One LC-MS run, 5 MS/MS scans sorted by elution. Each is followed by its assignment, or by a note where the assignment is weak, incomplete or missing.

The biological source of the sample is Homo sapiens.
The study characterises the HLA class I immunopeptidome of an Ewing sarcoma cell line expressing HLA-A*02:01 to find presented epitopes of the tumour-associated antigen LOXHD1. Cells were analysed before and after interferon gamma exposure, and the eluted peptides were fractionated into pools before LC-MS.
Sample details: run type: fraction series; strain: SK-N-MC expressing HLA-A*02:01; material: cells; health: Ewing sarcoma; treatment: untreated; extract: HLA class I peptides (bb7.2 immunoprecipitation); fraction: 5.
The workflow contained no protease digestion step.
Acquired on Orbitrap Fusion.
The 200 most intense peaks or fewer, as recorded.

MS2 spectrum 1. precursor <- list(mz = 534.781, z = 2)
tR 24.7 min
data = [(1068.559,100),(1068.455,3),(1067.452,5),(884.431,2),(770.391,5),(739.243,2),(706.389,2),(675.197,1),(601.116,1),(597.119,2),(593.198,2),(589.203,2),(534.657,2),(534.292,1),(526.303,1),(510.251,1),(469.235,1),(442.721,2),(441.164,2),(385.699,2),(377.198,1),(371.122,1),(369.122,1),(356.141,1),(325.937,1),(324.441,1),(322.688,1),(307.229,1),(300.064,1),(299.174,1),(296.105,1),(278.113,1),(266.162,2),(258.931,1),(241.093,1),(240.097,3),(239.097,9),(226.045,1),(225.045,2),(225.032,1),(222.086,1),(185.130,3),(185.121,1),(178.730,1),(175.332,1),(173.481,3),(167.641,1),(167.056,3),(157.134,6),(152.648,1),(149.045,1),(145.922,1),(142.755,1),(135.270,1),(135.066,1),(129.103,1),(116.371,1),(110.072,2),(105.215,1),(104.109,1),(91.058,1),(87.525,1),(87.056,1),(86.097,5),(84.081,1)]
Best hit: no confident match

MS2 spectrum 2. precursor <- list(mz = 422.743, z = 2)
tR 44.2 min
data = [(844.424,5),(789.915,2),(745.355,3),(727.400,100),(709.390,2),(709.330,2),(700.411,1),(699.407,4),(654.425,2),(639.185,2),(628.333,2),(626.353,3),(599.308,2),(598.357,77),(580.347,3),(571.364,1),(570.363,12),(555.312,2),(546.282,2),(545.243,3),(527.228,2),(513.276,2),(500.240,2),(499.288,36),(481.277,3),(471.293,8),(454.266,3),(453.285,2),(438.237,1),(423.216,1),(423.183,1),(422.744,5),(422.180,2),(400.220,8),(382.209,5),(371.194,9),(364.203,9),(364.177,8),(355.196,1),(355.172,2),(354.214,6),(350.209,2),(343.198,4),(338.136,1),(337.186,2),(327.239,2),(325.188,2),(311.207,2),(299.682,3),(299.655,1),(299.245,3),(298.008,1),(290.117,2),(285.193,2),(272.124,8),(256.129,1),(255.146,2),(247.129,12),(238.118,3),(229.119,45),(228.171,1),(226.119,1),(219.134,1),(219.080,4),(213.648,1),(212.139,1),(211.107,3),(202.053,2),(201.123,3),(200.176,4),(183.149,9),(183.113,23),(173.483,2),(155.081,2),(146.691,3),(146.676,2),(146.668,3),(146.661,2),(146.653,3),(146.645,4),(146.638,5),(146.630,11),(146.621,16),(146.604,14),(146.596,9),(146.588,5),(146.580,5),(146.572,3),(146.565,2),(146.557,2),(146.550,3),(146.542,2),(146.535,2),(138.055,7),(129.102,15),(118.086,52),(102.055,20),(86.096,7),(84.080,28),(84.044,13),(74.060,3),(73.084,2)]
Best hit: KVGDVVEV (0.85) or something else (0.15)
Monoisotopic mass: 843.4702 Da
Intensity explained: 64%
Bond coverage: 6 of 7
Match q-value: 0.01
Peaks accounted for: b7+ = 727.400 | b6+ = 598.357 | y1+ = 118.086 | y2-H2O+ = 229.119 | b5+ = 499.288 | immonium K-NH3 = 84.080 | immonium E = 102.055 | immonium E-H2O = 84.044 | y2+ = 247.129 | a6+ = 570.363 | int. VGDV = 371.194 | b7++ = 364.203 | b4+ = 400.220 | int. VGD = 272.124 | a5+ = 471.293 | b4-H2O+ = 382.209 | precursor++ = 422.744 | a7+ = 699.407 | a2+ = 200.176 | b5-H2O+ = 481.277 | b6-H2O+ = 580.347 | b6++ = 299.682 | y6-H2O+ = 599.308 | b3+ = 285.193 | b7-H2O+ = 709.390 | b7-H2O++ = 355.196 | b2+ = 228.171 | a7+ M+1 = 700.411 | a6+ M+1 = 571.364

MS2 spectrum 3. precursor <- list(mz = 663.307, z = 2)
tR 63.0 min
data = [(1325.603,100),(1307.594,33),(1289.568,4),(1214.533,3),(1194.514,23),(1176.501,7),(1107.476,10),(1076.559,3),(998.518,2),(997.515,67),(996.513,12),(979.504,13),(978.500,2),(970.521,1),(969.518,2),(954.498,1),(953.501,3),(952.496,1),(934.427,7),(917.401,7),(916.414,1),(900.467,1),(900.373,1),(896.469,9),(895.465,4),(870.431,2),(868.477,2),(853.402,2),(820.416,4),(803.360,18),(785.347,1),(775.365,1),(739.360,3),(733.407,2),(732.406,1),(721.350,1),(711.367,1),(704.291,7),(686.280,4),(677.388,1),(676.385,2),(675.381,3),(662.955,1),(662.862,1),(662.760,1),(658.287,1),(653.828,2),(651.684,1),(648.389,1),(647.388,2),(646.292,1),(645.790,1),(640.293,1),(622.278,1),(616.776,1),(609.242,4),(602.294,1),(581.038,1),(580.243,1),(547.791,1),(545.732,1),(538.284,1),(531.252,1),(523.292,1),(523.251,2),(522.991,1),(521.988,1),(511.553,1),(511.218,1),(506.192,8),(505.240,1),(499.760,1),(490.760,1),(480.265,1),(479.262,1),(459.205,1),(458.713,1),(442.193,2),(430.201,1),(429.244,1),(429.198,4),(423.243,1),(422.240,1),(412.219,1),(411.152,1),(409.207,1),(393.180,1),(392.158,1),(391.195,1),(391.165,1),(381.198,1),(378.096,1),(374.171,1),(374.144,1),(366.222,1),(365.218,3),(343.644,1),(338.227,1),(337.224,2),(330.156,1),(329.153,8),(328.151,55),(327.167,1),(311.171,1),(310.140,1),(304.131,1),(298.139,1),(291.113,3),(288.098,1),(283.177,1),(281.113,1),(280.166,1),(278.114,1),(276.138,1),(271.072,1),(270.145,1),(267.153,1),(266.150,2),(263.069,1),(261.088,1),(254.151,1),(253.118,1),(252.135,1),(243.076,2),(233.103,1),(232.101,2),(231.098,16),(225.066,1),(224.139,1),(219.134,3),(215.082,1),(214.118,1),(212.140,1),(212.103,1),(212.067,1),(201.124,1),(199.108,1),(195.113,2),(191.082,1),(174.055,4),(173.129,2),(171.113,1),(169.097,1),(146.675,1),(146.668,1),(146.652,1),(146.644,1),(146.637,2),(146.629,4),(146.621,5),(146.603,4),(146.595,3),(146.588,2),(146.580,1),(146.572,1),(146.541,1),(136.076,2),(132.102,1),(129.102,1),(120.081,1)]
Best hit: unidentified

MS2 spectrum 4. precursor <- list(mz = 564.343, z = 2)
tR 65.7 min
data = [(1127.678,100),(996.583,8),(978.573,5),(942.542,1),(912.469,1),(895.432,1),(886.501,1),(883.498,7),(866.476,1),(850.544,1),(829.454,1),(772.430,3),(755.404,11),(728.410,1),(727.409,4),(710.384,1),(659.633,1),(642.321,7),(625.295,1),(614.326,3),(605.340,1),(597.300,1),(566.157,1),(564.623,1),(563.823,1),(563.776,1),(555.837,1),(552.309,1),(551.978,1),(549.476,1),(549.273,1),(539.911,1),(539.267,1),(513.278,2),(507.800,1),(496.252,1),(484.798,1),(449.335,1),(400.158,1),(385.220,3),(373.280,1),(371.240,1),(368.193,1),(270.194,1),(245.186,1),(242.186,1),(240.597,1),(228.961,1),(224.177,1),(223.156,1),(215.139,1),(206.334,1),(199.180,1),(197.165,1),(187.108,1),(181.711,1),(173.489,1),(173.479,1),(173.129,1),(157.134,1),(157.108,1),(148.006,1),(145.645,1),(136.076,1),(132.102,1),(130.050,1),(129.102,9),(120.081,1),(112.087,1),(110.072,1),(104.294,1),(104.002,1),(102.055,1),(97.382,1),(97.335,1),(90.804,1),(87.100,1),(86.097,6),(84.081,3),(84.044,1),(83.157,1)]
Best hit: RLDQELKLI (0.98)
Monoisotopic mass: 1126.6710 Da
Intensity explained: 82%
Bond coverage: 7 of 8
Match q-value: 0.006
Peaks accounted for: precursor+ = 1127.678 | b6+ = 755.404 | b8+ = 996.583 | b7+ = 883.498 | b5+ = 642.321 | immonium L/I = 86.097 | b8-H2O+ = 978.573 | a6+ = 727.409 | b3+ = 385.220 | a5+ = 614.326 | immonium K-NH3 = 84.081 | b4+ = 513.278 | y2+ = 245.186 | b5-NH3+ = 625.295 | immonium E = 102.055 | b7-NH3+ = 866.476 | b4-NH3+ = 496.252 | b3-NH3+ = 368.193 | y3+ = 373.280 | y1+ = 132.102 | immonium E-H2O = 84.044 | b2+ = 270.194 | immonium R-NH3 = 112.087 | a6+ M+1 = 728.410 | immonium L/I M+1 = 87.100

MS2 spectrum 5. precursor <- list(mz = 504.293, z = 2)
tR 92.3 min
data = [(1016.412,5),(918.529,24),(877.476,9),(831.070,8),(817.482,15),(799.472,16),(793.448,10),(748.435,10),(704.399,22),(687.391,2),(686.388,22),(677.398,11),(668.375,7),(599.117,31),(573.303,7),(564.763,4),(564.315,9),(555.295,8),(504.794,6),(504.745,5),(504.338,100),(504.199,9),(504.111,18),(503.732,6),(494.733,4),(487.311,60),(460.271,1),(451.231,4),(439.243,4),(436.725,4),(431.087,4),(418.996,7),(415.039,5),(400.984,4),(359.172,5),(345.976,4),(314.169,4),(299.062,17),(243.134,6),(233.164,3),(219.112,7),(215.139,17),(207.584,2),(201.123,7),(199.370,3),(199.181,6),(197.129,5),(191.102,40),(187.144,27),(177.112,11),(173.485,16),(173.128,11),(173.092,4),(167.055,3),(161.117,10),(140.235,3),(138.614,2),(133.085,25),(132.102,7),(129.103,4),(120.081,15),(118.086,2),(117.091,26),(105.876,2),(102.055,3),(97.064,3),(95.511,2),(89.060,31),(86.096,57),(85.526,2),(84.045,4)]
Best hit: TIFAGTLITA (0.80) or something else (0.20)
Peaks accounted for: immonium L/I = 86.096 | y2+ = 191.102 | a2+ = 187.144 | b9+ = 918.529 | b7+ = 704.399 | b7-H2O+ = 686.388 | b2+ = 215.139 | b8-H2O+ = 799.472 | immonium F = 120.081 | b8+ = 817.482 | y8+ = 793.448 | b6-H2O+ = 573.303 | b2-H2O+ = 197.129 | y2-H2O+ = 173.092 | b7-H2O+ M+1 = 687.391